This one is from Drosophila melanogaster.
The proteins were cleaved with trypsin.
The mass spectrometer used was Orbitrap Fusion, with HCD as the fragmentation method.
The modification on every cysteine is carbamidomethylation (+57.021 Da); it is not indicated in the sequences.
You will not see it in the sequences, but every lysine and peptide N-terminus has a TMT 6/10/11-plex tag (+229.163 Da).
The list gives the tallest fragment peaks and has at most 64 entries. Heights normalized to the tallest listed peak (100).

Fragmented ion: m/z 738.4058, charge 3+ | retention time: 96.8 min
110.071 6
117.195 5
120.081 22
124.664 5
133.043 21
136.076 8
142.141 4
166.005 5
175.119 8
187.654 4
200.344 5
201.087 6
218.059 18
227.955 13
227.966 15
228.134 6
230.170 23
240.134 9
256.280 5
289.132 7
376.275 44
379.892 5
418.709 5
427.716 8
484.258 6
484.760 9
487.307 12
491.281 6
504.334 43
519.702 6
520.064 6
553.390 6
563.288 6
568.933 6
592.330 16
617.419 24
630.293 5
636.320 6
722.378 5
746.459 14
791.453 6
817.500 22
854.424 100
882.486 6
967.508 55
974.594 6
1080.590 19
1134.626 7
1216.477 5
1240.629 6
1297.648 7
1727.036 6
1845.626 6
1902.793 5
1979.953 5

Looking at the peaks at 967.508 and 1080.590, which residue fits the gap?
They sit 113.082 apart, and that matches leucine or isoleucine (L/I) (residue mass 113.084).

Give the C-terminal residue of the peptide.
Lysine, K.

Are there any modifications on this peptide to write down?
No, none to report.

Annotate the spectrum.
y1 +K at 376.275, y2 +Q at 504.334, y3 +L at 617.419, y4 +E at 746.459, y5 +A at 817.500, b2 +FN at 491.281, b3 +T at 592.330, b5 +FD at 854.424, b6 +I at 967.508, b7 +I at 1080.590, b8 +C at 1240.629, b9 +G at 1297.648, b4-NH3 at 722.378, AE internal at 201.087, CG internal at 218.059, GVA internal at 228.134, imm(F) at 120.081, imm(C(cam)) at 133.043, tag ion at 230.170

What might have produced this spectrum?
FNTFDIICGVAELQK (near certain, 99%)

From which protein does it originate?
Ribosome quality control complex subunit NEMF homolog (Clbn, Q9VBX1), residues 5 to 19 (other genes whose proteins hold it: 2).

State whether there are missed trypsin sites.
There are none.

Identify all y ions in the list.
y1, y2, y3, y4 and y5.